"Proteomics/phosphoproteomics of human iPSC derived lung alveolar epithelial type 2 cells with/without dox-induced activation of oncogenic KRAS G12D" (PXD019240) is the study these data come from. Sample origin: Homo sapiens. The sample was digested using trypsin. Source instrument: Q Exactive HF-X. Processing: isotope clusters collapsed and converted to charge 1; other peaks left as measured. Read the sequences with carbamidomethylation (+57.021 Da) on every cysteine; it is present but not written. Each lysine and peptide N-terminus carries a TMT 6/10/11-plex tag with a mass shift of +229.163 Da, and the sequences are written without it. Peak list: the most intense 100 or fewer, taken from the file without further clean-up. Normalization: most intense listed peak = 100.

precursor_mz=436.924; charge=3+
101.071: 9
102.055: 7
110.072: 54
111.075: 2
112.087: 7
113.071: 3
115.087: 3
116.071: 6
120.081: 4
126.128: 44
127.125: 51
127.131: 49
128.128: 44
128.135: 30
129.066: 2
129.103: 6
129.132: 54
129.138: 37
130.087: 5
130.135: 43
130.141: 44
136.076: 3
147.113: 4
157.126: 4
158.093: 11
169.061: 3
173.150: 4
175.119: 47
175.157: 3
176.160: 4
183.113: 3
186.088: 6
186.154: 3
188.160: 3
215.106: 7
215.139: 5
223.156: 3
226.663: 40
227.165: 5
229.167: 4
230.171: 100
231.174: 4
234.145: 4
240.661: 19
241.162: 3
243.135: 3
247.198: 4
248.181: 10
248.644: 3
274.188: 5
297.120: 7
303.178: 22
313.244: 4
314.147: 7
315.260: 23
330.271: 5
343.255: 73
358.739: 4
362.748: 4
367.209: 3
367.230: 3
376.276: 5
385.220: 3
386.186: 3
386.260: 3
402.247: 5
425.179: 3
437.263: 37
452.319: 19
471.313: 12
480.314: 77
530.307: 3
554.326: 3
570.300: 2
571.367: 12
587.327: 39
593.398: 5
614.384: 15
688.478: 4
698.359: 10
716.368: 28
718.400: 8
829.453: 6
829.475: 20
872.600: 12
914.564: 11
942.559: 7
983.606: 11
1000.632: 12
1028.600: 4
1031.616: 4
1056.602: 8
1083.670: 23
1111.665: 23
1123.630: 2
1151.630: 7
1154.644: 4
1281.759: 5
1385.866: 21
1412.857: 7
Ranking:
- LHLEGQQVR - 99%
Modifications: only the fixed ones
Chemical formula: C54[13C]4H98N17[15N]O16
Calculated monoisotopic mass: 1307.7513 Da
Matched intensity: 67%
Cleavages seen: 8 of 8
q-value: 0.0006
Source protein: Unconventional myosin-XVIIIa (MYO18A, Q92614)
Protein positions: 1444-1452
Measured neutral mass: 1307.750 Da
Residues whose order the peaks leave open: none
Fragment ions:
* 230.17 = whole tag
* 480.31 = b2
* 343.26 = b1
* 110.07 = imm. H
* 129.13 = reporter ion
* 127.13 = reporter ion
* 127.13 = reporter ion
* 175.12 = y1
* 126.13 = reporter ion
* 128.13 = reporter ion
* 130.14 = reporter ion
* 130.14 = reporter ion
* 587.33 = y5
* 129.14 = reporter ion
* 128.14 = reporter ion
* 716.37 = y6
* 315.26 = a1
* 240.66 = b2(2+)
* 452.32 = a2
* 158.09 = y1-17
* 698.36 = y6-18
* 101.07 = imm. Q
* 112.09 = imm. R-17
* 314.15 = int GQQ
* 102.06 = imm. E
* 186.09 = int GQ
* 829.45 = y7
* 402.25 = y3
* 215.14 = int LE-28
* 593.40 = b3
* 274.19 = y2
* 231.17 = whole tag+i
* 385.22 = y3-17
* 530.31 = y4
* 241.16 = b2(2+)+i
* 243.14 = int LE
* 111.08 = imm. H+i
* 570.30 = y5-17